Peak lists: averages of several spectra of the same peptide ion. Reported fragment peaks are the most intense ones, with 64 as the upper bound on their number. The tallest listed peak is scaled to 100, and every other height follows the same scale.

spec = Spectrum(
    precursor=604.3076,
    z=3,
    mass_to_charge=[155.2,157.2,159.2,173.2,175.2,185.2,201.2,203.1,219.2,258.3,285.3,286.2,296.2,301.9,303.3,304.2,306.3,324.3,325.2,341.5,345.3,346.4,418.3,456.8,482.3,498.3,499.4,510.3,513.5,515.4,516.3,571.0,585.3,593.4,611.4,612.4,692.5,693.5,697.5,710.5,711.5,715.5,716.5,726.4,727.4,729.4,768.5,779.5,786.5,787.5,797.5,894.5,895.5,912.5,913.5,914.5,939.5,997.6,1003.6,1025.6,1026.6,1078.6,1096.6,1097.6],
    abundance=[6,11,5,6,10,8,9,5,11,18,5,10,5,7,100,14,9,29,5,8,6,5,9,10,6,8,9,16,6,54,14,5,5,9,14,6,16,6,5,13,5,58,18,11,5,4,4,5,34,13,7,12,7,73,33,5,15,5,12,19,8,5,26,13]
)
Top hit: SVHWTVSDIALSPDQR 99%
Modified residues: none | Molecular formula: C79H123N23O26 | Calculated monoisotopic mass: 1809.9010 Da | Bond coverage: 13 of 15 | Order taken from the database: S1-H3
Explained peaks:
157.2	y1-H2O+
175.2	y1+
258.3	y4++
285.3	y2-H2O+
286.2	y2-NH3+
296.2	a3+
301.9	y5++
303.3	y2+
306.3	b3-H2O+ or b5++
324.3	b3+
418.3	y3+
456.8	b8++
482.3	a4+
498.3	y4-NH3+
510.3	b4+
513.5	b9++
515.4	y4+
516.3	y4+ isotope
585.3	y5-NH3+
593.4	b5-H2O+
611.4	b5+
612.4	b5+ isotope
692.5	b6-H2O+
693.5	b6-H2O+ isotope
710.5	b6+
711.5	b6+ isotope
715.5	y6+
716.5	y6+ isotope
768.5	y7-H2O+
779.5	b7-H2O+
786.5	y7+
787.5	y7+ isotope
797.5	b7+
894.5	b8-H2O+
895.5	b8-H2O+ isotope
912.5	b8+
913.5	b8+ isotope
1025.6	b9+
1026.6	b9+ isotope
1078.6	b10-H2O+
1096.6	b10+
1097.6	b10+ isotope

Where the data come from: The sample analysed here came from Zea mays. For these spectra the fragmentation method was HCD. MS2 resolution: low (0.5 m/z tolerance).